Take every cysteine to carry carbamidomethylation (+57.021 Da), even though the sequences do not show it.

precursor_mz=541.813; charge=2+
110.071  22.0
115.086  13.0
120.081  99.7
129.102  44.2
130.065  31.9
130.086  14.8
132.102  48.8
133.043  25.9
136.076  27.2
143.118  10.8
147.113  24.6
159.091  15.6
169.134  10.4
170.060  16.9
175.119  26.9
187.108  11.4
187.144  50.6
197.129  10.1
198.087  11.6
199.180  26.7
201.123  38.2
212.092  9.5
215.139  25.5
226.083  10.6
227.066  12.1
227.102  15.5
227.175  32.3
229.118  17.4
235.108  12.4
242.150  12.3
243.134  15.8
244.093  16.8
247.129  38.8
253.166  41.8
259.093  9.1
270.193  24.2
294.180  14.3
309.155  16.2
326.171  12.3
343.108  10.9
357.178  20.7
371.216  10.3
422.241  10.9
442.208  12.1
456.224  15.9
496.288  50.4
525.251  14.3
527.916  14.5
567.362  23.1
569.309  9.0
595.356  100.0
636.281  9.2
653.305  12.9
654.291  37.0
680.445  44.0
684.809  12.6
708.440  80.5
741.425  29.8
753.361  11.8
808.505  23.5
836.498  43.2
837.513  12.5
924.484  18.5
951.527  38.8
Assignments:
132.102,y1
247.129,y2
270.193,b2
496.288,b4
595.356,b5
708.440,b6
836.498,b7
951.527,b8
229.118,y2-H2O
357.178,y3-H2O
253.166,b2-NH3
567.362,a5
680.445,a6
808.505,a7
326.171,int PEV
Suggested sequence: LRPEVLQDL
Match probability: 99%
Modified residues: none; Formula: C48H83N13O15; Calculated mass: 1081.6132 Da; Explained intensity: 38%; Bond coverage: 6 of 8; Neutral mass: 1081.611 Da; Cleavage: one end was not made by the enzyme

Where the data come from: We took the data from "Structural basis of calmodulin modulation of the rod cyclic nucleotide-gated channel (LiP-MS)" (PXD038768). Sampled organism(s): Bos taurus. Protease for the digest: trypsin. The instrument was Orbitrap Exploris 480, and the fragmentation method was HCD.